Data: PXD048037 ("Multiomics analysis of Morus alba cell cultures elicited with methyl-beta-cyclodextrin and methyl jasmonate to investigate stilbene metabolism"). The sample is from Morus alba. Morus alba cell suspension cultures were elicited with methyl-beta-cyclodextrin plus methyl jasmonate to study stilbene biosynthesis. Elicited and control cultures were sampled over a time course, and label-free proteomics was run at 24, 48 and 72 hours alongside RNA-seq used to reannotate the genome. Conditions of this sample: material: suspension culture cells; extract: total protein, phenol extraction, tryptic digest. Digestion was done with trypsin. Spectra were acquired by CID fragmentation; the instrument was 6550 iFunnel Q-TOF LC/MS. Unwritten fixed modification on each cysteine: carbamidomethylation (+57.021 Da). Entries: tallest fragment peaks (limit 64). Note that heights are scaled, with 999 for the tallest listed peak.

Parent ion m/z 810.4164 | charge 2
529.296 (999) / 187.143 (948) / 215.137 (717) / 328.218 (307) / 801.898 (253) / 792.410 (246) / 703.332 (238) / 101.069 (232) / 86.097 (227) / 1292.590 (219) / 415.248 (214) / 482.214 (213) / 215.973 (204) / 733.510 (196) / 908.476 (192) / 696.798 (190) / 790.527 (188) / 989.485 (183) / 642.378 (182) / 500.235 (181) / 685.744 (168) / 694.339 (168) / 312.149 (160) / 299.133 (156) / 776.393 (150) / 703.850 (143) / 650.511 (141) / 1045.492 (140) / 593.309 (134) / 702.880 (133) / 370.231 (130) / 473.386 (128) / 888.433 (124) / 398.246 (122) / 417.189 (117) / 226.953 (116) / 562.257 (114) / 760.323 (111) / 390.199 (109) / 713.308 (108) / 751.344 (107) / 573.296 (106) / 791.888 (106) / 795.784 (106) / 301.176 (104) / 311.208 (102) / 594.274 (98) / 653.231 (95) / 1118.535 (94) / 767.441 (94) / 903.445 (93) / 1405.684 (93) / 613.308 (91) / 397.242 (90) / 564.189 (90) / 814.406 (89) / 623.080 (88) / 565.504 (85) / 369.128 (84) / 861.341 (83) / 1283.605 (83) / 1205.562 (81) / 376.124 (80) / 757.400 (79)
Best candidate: TILSSETMDIPEGVK (prob. 99%)
Mods: none
Formula: C69H118N16O26S
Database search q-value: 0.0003
Protein: 60S ribosomal protein L9 (L484_000672, W9SMP3)
Position in protein: 3-17
Neutral mass: 1618.818 Da
Stretches of unproven order: T1-I2, P11-K15
Fragment assignments: 529.30 = y5 | 642.38 = y6 | 757.40 = y7 | 888.43 = y8 | 989.49 = y9 | 1118.54 = y10 | 1205.56 = y11 | 1292.59 = y12 | 1405.68 = y13 | 703.33 = y13^2 | 215.14 = b2 | 328.22 = b3 | 415.25 = b4 | 594.27 = y11-H2O^2 | 694.34 = y13-H2O^2 | 397.24 = b4-H2O | 613.31 = b6-H2O | 187.14 = a2 | 801.90 = precursor-NH3^2 | 86.10 = immonium L/I